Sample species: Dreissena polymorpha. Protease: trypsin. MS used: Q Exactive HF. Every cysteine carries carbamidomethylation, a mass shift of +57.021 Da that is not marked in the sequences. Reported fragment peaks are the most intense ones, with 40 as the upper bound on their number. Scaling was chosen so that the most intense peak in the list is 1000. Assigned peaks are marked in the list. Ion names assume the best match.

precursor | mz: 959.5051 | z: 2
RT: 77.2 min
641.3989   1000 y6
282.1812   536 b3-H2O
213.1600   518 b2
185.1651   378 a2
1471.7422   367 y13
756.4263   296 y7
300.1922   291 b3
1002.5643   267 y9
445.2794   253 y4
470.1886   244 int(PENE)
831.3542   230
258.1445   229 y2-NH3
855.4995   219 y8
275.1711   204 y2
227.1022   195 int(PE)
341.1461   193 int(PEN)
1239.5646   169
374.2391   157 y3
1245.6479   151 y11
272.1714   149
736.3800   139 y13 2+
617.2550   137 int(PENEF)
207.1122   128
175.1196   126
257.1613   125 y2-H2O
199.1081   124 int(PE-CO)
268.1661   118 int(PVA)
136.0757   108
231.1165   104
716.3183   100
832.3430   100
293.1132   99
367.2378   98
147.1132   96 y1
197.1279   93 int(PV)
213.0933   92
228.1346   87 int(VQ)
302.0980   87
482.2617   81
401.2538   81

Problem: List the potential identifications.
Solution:
1) VLSFPENEFVDPVAVQK (prob. 0.99)

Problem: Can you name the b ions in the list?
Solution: b2 and b3.